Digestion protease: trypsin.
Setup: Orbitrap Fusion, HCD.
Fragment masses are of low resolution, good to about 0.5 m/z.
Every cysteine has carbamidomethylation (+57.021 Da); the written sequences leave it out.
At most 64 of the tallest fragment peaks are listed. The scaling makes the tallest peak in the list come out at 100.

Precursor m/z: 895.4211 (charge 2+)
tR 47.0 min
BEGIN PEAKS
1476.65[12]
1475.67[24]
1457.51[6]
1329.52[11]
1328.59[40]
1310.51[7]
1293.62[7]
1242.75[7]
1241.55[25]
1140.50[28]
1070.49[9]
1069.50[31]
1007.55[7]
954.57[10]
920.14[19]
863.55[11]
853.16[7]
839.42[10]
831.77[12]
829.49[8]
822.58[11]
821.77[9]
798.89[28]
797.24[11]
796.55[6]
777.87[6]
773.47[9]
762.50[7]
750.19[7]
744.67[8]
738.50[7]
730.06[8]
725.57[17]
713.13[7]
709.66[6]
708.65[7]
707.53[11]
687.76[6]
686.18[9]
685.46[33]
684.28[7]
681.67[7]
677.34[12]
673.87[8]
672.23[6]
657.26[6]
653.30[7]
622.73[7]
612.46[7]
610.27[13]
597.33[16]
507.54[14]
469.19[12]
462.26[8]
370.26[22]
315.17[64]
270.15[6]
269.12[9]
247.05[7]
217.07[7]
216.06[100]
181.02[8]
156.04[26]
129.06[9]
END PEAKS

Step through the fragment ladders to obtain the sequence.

A precursor at m/z 895.4211 with charge 2+ means a neutral mass of 1788.828 Da.

We read the y series from the C-terminus, starting from water plus a proton (19.018):
y1 156.04: +137.02 = H
y2 269.12: +113.08 = L/I
y3 370.26: +101.14 = T
y4 469.19: +98.93 = V
y ion 597.33: +128.14 = possibly K/Q, or A + G
y ion 725.57: +128.24 = K/Q
y ion 839.42: +113.85 = N
y ion 954.57: +115.15 = D
y ion 1069.50: +114.93 = D
y ion 1140.50: +71.00 = A
y ion 1241.55: +101.05 = T
y ion 1328.59: +87.04 = S
y ion 1475.67: +147.08 = F
Gap from the last y ion to MH+: 314.16 = possibly K/Q + W

b series, read from the N-terminus, beginning at a proton (1.007):
b2 216.06: +215.05 = possibly K/Q + S, or N + T
b3 315.17: +99.11 = V
b4 462.26: +147.09 = F

That gives [gap 215.05]VFSTADDN(K/Q)[gap 128.14]VTLH; these steps do not settle the rest. L = Leu or Ile.

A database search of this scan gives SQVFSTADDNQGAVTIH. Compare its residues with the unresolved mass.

215.05 Da is SQ, whose residues add up to 215.091.
128.14 Da is GA, whose residues add up to 128.059.
The peptide's calculated mass is 1788.828 Da.

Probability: 0.99
Peaks accounted for:
156.04 → y1+ +H
269.12 → y2+ +I
370.26 → y3+ +T
469.19 → y4+ +V
597.33 → y6+ +GA
725.57 → y7+ +Q
839.42 → y8+ +N
954.57 → y9+ +D
1069.50 → y10+ +D
1140.50 → y11+ +A
1241.55 → y12+ +T
1328.59 → y13+ +S
1475.67 → y14+ +F
738.50 → y14++
216.06 → b2+ +SQ
315.17 → b3+ +V
462.26 → b4+ +F
612.46 → y12-H2O++
1310.51 → y13-H2O+
1457.51 → y14-H2O+
1293.62 → a13+
1070.49 → y10+ iso1
1242.75 → y12+ iso1
1329.52 → y13+ iso1
1476.65 → y14+ iso1